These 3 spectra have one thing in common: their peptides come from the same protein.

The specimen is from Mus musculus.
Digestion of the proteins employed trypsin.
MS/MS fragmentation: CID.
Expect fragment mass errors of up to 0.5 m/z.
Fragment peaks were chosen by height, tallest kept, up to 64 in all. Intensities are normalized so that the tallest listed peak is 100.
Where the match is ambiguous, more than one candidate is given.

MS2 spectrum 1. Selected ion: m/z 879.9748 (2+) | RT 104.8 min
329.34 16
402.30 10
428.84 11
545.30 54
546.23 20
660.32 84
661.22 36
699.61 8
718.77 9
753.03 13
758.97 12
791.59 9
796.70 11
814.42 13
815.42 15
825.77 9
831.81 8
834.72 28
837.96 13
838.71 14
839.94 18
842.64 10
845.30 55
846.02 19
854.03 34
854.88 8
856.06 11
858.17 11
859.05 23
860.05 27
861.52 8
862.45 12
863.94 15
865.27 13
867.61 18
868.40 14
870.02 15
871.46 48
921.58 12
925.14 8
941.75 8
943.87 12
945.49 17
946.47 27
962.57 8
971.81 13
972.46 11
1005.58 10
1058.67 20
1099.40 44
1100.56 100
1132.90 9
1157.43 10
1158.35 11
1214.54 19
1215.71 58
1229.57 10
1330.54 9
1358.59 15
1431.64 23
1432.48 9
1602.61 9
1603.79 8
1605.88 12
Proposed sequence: [TMT6plex]-VTDDGVELVAENLR (confidence 99%)
Fragment ions:
- b(1)+, 329.34
- y(3)+ or a(2)+, 402.30
- b(3)+, 545.30
- b(3)+ isotope, 546.23
- b(4)+, 660.32
- b(4)+ isotope, 661.22
- y(7)+, 814.42
- b(7)+, 945.49
- b(8)+, 1058.67
- y(10)+, 1099.40
- b(9)+, 1157.43
- y(11)+, 1214.54

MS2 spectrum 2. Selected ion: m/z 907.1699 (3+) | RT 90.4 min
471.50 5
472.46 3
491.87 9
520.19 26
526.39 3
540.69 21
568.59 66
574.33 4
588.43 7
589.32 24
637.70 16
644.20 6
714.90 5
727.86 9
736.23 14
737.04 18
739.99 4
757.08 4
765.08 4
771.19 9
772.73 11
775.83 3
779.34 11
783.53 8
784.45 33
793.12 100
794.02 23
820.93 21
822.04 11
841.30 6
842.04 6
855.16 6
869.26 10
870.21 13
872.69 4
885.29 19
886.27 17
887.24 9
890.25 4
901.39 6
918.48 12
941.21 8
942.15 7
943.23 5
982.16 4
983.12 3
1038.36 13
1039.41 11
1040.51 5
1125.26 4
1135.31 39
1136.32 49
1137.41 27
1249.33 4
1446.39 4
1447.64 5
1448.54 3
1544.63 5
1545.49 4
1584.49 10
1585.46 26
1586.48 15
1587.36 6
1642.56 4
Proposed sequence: [TMT6plex]-NRPC[Carbamidomethyl]QPPPPPTLPPPSLATPLSR (confidence 99%)
Fragment ions:
- b(6)++, 491.87
- b(7)++, 540.69
- y(11)++, 568.59
- b(9)++, 637.70
- y(6)+, 644.20
- y(14)-H2O++, 714.90
- b(11)-NH3++ or b(11)-H2O++, 727.86
- b(11)++, 736.23
- y(15)++, 772.73
- b(12)++, 793.12
- y(16)++, 820.93
- b(13)++, 841.30
- y(17)++, 869.26
- b(5)+, 885.29
- y(18)++, 918.48
- y(9)+, 941.21
- y(10)+ or b(17)++, 1038.36
- y(11)+, 1135.31
- b(12)+, 1584.49

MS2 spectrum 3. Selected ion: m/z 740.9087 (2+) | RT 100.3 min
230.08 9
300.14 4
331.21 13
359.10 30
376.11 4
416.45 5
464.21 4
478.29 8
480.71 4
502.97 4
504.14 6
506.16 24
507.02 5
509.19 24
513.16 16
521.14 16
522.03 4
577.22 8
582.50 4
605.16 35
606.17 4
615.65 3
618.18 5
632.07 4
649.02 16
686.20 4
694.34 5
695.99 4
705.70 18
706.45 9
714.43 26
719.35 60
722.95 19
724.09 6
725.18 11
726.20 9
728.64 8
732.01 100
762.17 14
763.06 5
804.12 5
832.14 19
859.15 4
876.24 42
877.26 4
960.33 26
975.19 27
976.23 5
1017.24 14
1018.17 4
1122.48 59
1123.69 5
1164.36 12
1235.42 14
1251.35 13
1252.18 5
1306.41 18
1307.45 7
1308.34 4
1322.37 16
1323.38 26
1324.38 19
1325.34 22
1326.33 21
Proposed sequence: [TMT6plex]-EFVNLQGFAAR (confidence 99%)
Fragment ions:
- a(1)+, 331.21
- b(1)+, 359.10
- y(4)+, 464.21
- y(5)-NH3+, 504.14
- b(2)+, 506.16
- b(2)+ isotope, 507.02
- y(5)+, 521.14
- y(5)+ isotope, 522.03
- a(3)+, 577.22
- b(3)+, 605.16
- b(3)+ isotope, 606.17
- y(6)-NH3+, 632.07
- y(6)+, 649.02
- b(4)+, 719.35
- prec-H2O++, 732.01
- y(7)+, 762.17
- y(7)+ isotope, 763.06
- b(5)+, 832.14
- y(8)-NH3+, 859.15
- y(8)+, 876.24
- y(8)+ isotope, 877.26
- b(6)+, 960.33
- y(9)+, 975.19
- y(9)+ isotope, 976.23
- b(7)+, 1017.24
- b(7)+ isotope, 1018.17
- y(10)+, 1122.48
- b(8)+, 1164.36
- b(9)+, 1235.42
- b(10)+, 1306.41
- b(10)+ isotope, 1307.45

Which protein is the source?
F-box/LRR-repeat protein 16 (Fbxl16, A2RT62).

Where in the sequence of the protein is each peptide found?
NRPCQPPPPPTLPPPSLATPLSR (44-66), EFVNLQGFAAR (156-166), VTDDGVELVAENLR (333-346).

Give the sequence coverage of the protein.
10% of the protein: 48 of 479 residues.